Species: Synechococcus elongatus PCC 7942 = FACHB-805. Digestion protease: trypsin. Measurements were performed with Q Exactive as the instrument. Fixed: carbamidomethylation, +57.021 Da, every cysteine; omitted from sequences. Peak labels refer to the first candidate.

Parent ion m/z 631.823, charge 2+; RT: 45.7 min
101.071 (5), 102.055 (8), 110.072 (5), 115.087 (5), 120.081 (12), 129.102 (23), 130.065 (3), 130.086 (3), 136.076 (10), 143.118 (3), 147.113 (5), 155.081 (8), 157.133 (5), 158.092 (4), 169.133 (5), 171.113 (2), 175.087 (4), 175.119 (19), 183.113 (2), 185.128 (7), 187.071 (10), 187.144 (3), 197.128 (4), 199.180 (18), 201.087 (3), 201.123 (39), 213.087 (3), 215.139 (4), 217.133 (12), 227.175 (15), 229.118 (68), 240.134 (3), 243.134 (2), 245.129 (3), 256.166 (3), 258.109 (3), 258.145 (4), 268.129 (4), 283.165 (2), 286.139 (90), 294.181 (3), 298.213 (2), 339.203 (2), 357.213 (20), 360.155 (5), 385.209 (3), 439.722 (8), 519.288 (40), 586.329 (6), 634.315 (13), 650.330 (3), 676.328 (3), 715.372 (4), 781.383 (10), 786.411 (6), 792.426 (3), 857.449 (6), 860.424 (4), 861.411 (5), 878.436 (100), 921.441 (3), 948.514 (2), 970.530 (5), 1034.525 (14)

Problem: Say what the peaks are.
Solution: E immonium = 102.055, F immonium = 120.081, y1-NH3 = 158.092, internal VP-CO = 169.133, y1 = 175.119, internal EG = 187.071, internal VP = 197.128, a2 = 201.123, internal PF-CO = 217.133, b2 = 229.118, internal PF = 245.129, a3 = 258.145, b3-H2O = 268.129, b3 = 286.139, a4 = 357.213, internal PFD = 360.155, b4 = 385.209, y8^2 = 439.722, y5 = 519.288, y6 = 634.315, y7 = 781.383, y8-H2O = 860.424, y8-NH3 = 861.411, y8 = 878.436, y10 = 1034.525

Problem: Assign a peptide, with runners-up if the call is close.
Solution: VEGVPFDGSSIR, 0.99

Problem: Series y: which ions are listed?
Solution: y1, y5, y6, y7, y8 and y10.